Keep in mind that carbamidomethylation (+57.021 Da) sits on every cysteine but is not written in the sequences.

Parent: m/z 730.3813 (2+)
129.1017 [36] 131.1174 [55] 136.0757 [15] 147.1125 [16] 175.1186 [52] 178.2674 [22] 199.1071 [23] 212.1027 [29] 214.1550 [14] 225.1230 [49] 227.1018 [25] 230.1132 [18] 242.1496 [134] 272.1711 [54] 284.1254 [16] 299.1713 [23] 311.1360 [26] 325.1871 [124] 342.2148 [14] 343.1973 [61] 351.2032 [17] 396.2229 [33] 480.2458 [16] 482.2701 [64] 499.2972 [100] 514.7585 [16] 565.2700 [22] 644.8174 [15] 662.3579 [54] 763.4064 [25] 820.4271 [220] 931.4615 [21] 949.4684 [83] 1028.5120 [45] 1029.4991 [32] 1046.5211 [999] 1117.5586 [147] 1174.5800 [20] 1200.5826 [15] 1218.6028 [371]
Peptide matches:
* LQTAPEGTYPGGIR [0.99]
Mods: none
Error: +0.9 ppm
Explained intensity: 89%
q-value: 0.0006
Source protein: Mitochondrial carnitine/acylcarnitine carrier protein (g.26507, A0A1B6GQQ0)
Observed mass: 1458.748 Da
Ion assignments: 175.1186 -> y1, 499.2972 -> y5, 662.3579 -> y6, 763.4064 -> y7, 820.4271 -> y8, 949.4684 -> y9, 1046.5211 -> y10, 1117.5586 -> y11, 1218.6028 -> y12, 242.1496 -> b2, 343.1973 -> b3, 482.2701 -> y5-NH3, 931.4615 -> y9-H2O, 1028.5120 -> y10-H2O, 1029.4991 -> y10-NH3, 514.7585 -> y10-H2O++, 225.1230 -> b2-NH3, 325.1871 -> b3-H2O, 396.2229 -> b4-H2O, 214.1550 -> a2, 199.1071 -> internal PE-CO, 212.1027 -> internal PGG, 227.1018 -> internal PE, 230.1132 -> internal QT, 284.1254 -> internal PEG, 136.0757 -> Imm-Y

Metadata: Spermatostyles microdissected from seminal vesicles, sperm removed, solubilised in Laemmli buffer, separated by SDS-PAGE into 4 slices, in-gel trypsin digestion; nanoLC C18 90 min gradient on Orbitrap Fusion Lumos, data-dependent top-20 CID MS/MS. Sample conditions: organism: Cuerna striata; material: spermatostyles (pooled from several males); extract: SDS-PAGE gel slice, in-gel tryptic digest; fraction: gel slice 2. Peptides were produced with trypsin as the protease. MS instrument: Orbitrap Fusion Lumos.